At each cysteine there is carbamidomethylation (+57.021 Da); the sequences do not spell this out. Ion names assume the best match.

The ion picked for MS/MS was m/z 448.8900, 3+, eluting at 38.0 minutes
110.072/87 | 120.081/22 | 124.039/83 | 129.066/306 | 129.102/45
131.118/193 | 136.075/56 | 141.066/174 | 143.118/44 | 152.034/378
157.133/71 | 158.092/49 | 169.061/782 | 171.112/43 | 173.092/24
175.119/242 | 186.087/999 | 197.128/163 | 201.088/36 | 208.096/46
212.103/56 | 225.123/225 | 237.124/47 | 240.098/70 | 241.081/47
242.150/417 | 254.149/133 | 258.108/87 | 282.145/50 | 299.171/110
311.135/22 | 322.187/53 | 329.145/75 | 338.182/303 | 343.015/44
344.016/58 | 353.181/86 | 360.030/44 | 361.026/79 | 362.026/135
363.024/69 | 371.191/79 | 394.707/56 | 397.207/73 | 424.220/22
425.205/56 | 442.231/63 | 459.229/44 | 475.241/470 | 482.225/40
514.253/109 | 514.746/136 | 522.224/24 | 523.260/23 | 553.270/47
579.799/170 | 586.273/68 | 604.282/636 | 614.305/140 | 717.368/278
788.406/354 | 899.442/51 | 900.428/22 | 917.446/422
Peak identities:
  110.072 imm H
  136.075 imm Y
  158.092 a2
  169.061 b2-17
  173.092 EA-28 internal
  175.119 y1
  186.087 b2
  201.088 EA internal
  240.098 QE-18 internal
  242.150 QL internal
  258.108 QE internal
  282.145 b3-17
  299.171 b3
  311.135 QEA-18 internal
  329.145 QEA internal
  338.182 y2
  353.181 LQE-18 internal
  371.191 LQE internal
  394.707 y6(2+)
  442.231 LQEA internal
  459.229 y7(2+)
  475.241 y3
  514.253 y8-18(2+)
  514.746 y8-17(2+)
  523.260 y8(2+)
  579.799 y9(2+)
  586.273 y4-18
  604.282 y4
  717.368 y5
  788.406 y6
  899.442 y7-18
  900.428 y7-17
  917.446 y7
Proposed peptides:
1) GQLQEAIEHYR selected as M+1 - fairly confident
Chemical formula: C58H90N18O19
Calculated mass: 1342.6630 Da
From protein: UDP-N-acetylglucosamine--peptide N-acetylglucosaminyltransferase 110 kDa subunit (OGT, O15294)
Residues: 103-113

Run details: Sample from Homo sapiens. The enzyme used for digestion was trypsin. For these spectra the fragmentation method was HCD.